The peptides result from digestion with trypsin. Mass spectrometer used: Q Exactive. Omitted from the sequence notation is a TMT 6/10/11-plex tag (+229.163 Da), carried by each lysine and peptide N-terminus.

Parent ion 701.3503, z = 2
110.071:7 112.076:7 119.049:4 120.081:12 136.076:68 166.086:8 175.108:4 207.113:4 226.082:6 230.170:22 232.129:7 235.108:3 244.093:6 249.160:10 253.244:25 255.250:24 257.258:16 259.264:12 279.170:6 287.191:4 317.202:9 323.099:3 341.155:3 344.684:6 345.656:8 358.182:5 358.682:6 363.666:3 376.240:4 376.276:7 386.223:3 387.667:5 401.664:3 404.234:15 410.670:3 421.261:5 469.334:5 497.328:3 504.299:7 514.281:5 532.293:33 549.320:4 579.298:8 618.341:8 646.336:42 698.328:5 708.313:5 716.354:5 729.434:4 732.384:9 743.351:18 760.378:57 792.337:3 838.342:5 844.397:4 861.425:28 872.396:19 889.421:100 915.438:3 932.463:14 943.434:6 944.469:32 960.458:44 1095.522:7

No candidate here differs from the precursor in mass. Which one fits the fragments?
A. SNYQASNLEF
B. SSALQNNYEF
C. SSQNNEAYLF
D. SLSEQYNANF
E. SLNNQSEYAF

The answer is C, SSQNNEAYLF. How many b and y ions match? 2 for A, 3 for B, 9 for C, 2 for D and 2 for E.

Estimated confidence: 0.99
Ion assignments: imm F at 120.081, imm Y at 136.076, y1 at 166.086, AY-28 internal at 207.113, NE-18 internal at 226.082, tag ion at 230.170, AY internal at 235.108, NE internal at 244.093, y2 at 279.170, b1 at 317.202, a2 at 376.240, b2-18 at 386.223, b2 at 404.234, a3 at 504.299, b3-18 at 514.281, b3 at 532.293, a4 at 618.341, b4 at 646.336, a5 at 732.384, b5-17 at 743.351, b5 at 760.378, a6 at 861.425, b6-17 at 872.396, b6 at 889.421, a7 at 932.463, b7-17 at 943.434, b7 at 960.458